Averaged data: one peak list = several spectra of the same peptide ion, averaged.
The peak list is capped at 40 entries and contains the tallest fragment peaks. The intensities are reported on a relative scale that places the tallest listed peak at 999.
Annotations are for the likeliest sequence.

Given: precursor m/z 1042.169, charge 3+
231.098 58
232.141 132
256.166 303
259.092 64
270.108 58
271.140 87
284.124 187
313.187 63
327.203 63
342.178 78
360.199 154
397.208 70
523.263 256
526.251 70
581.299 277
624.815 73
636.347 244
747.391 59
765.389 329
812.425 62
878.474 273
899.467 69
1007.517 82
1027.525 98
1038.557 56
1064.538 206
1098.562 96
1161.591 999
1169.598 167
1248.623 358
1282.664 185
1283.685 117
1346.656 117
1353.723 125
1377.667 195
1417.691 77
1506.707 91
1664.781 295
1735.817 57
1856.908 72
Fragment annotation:
| m/z | ion |
|---|---|
| 232.141 | y2 +GR |
| 360.199 | y3 +Q |
| 523.263 | y4 +Y |
| 636.347 | y5 +L |
| 765.389 | y6 +E |
| 878.474 | y7 +I |
| 1007.517 | y8 +E |
| 1064.538 | y9 +G |
| 1161.591 | y10 +P |
| 581.299 | y10 2+ |
| 1248.623 | y11 +S |
| 624.815 | y11 2+ |
| 1377.667 | y12 +E |
| 1506.707 | y13 +E |
| 1664.781 | y15 +GT |
| 1735.817 | y16 +A |
| 256.166 | b3 +IAA |
| 313.187 | b4 +G |
| 231.098 | int(TE) |
| 259.092 | int(EE) |
| 271.140 | int(AAGA) |
| 284.124 | int(PGE) |
| 397.208 | int(PGEI) |
| 526.251 | int(PGEIE) |
Candidates: {"IAAGAS(+114.04)AVM(+15.99)VGSMLAGTEESPGEIELYQGR": "uncertain, 60%", "IAAGAS(+114.04)AVMVGSM(+15.99)LAGTEESPGEIELYQGR": "uncertain, 40%"}
The doubt is over which residue is modified.

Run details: Derived from Escherichia coli. Dissociation method: HCD.